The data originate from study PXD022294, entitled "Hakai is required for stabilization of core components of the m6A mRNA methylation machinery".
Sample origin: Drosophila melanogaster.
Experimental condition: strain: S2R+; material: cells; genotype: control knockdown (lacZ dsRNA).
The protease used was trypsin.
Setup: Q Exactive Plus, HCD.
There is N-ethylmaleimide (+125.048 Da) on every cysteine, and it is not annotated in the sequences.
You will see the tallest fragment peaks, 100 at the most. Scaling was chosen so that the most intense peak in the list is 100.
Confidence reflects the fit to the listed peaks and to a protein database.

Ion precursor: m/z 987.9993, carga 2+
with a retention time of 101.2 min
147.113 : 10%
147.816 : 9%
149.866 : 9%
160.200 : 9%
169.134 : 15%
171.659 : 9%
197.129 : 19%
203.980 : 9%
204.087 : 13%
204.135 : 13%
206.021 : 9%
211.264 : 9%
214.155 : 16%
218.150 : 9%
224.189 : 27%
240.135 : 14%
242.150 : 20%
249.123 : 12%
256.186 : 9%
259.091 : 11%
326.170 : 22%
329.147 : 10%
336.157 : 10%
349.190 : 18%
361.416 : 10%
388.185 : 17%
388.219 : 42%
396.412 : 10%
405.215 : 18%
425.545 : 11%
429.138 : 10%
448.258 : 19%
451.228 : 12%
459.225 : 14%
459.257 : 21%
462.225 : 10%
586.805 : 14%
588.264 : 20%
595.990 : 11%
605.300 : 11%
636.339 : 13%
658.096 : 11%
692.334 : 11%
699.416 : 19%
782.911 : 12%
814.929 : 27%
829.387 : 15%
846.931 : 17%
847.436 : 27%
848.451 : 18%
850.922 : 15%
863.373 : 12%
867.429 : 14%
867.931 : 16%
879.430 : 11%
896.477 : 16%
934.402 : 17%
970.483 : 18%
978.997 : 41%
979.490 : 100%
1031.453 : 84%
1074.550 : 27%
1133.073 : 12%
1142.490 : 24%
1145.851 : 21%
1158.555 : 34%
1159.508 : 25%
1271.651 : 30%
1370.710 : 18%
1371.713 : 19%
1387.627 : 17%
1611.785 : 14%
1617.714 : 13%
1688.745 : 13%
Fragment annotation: 147.113 (y1 +K) | 218.150 (y2 +A) | 349.190 (y3 +M) | 448.258 (y4 +V) | 692.334 (y6 +ED) | 829.387 (y7 +H) | 1158.555 (y10 +SNK) | 1271.651 (y11 +I) | 1370.710 (y12 +V) | 867.429 (y15(2+) +YAE) | 242.150 (b2 +QL) | 405.215 (b3 +Y) | 879.430 (b15(2+)) | 388.185 (b3-NH3) | 459.225 (b4-NH3) | 588.264 (b5-NH3) | 214.155 (a2) | 978.997 (precursor-H2O(2+)) | 979.490 (precursor-NH3(2+)) | 867.931 (y15(2+) iso1) | 1371.713 (y12 iso1)
ID: QLYAEVISNKHEDVMAK (confidence 99%)
Mods: none
Precursor mass error: -2.0 ppm
Bond coverage: 11 of 16
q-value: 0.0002
Protein match: 26S proteasome non-ATPase regulatory subunit 1 (Rpn2, Q9V3P6)
Protein positions: 727-743
Taxon: Drosophila melanogaster
Measured neutral mass: 1973.984 Da
Order not shown by the fragments: Q1-L2, A4-E5, S8-K10, E12-D13